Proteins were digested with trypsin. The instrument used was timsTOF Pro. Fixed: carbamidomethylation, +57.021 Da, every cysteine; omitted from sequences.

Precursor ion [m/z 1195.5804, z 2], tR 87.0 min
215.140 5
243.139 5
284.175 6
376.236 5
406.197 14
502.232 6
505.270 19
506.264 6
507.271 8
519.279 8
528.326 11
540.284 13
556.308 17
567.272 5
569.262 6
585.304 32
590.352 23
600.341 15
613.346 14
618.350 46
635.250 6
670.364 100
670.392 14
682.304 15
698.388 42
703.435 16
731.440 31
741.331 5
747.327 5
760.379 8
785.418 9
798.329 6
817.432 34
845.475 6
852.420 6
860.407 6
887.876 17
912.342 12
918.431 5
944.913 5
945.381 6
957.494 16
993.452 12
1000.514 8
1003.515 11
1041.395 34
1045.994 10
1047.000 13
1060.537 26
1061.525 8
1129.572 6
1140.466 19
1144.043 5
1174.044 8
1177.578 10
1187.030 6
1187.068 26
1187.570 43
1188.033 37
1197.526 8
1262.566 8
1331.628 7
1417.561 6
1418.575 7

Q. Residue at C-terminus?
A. R (arginine).

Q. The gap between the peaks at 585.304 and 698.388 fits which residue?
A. The spacing comes out at 113.084. That corresponds to leucine or isoleucine (L/I), residue mass 113.084.

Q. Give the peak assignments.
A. 585.304 b(5) | 613.346 y(5) | 670.364 y(6) | 670.392 a(6) | 698.388 b(6) | 785.418 b(7) | 817.432 y(7) | 1000.514 b(9) | 1003.515 y(8) | 1045.994 y(19)^2 | 1060.537 y(9) | 1187.068 precursor-NH3^2 | 1187.570 precursor-NH3^2 isotope

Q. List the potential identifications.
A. WIDGILSSQQSDGWFGPNNLR
Reliability: firm, 99%
Also possible: none found
Probable co-eluting peptide: ELYVLLNENYVEDDDNMFR [z=2] - 406.197 b(3) | 505.270 b(4) | 567.272 y(4) | 618.350 b(5) | 731.440 b(6) | 845.475 b(7) | 1041.395 y(8) | 1140.466 y(9)